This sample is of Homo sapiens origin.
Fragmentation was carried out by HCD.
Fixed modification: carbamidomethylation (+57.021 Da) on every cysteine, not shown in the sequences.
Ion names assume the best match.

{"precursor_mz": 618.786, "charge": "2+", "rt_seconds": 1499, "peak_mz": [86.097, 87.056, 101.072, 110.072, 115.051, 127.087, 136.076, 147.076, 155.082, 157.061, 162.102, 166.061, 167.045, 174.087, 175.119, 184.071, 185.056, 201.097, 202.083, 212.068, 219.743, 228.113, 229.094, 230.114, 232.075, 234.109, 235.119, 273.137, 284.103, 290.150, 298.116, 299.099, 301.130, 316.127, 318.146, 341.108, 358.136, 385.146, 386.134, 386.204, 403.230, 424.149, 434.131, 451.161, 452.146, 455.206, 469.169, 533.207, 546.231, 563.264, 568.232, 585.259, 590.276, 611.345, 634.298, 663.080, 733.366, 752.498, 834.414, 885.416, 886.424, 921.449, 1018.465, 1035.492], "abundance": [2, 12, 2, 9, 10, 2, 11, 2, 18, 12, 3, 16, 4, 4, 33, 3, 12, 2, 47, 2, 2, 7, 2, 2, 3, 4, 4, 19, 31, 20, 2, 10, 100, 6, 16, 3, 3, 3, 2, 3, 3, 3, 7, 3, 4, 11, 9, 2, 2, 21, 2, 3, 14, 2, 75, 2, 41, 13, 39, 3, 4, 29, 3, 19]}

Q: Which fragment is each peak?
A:
175.119: y1
290.150: y2
403.230: y3
563.264: y4
634.298: y5
733.366: y6
834.414: y7
921.449: y8
1035.492: y9
202.083: b2
316.127: b3
386.204: y3-NH3
546.231: y4-NH3
1018.465: y9-NH3
184.071: b2-H2O
185.056: b2-NH3
298.116: b3-H2O
299.099: b3-NH3
385.146: b4-H2O
386.134: b4-NH3
585.259: b6-H2O
174.087: a2
201.097: NN-CO internal
229.094: NN internal
232.075: AC internal
86.097: L/I immonium
87.056: N immonium

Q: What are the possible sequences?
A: SNNSTVACIDR (confidence 99%)

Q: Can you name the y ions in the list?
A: y1, y2, y3, y4, y5, y6, y7, y8 and y9.

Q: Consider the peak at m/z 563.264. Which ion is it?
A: At m/z 563.264 the ion is y4, which denotes the last 4 residues (CIDR), charge 1+.